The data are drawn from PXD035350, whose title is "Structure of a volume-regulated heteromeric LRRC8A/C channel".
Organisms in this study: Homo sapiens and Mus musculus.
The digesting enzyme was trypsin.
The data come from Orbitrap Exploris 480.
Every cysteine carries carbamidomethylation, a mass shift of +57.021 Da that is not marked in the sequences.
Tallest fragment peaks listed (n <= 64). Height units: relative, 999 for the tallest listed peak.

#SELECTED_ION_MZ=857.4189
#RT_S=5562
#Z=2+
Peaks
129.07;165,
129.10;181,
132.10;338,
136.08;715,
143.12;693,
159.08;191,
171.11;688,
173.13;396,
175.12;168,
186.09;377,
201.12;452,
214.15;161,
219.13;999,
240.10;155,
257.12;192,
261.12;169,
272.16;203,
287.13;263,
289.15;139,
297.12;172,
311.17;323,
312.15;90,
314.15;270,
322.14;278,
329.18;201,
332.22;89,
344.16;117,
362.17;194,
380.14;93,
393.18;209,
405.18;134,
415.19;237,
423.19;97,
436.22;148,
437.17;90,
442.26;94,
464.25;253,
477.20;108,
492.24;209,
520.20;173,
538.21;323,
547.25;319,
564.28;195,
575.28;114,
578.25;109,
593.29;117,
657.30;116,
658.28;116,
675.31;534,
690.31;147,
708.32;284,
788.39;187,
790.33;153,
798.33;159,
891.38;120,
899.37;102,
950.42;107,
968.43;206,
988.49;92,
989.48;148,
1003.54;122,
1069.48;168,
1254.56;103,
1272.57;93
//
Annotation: 132.10 [y1], 136.08 [imm Y], 143.12 [a2], 159.08 [internal TG], 171.11 [b2], 186.09 [internal GQ], 201.12 [y2-H2O], 219.13 [y2], 257.12 [internal QQ], 261.12 [internal PY], 272.16 [b3], 287.13 [internal TGQ], 311.17 [b4-H2O], 314.15 [internal GQQ], 322.14 [internal TGY], 329.18 [b4], 332.22 [y3], 344.16 [internal PYT-H2O], 362.17 [internal PYT], 380.14 [internal YTD], 415.19 [internal TGQQ], 423.19 [internal TGYT], 437.17 [internal GYTD], 442.26 [y4-H2O], 464.25 [a5], 477.20 [internal YTDP], 492.24 [b5], 547.25 [internal PYTGQ], 575.28 [b6-H2O], 593.29 [b6], 675.31 [internal PYTGQQ], 690.31 [b7-H2O], 708.32 [b7], 950.42 [b9-H2O], 968.43 [b9], 989.48 [y9-NH3], 1069.48 [b10], 1254.56 [b12]
Peptide: AVTGYTDPYTGQQISL (confidence 99%)
Error: -1.4 ppm; Cleavages seen: 12 of 15; Source protein: Epiplakin (EPPK1, P58107); Precursor neutral mass: 1712.823 Da; Termini: one end was not made by the enzyme; Order not fixed by the main ion series: A1-V2, P8-Y9, G11-Q12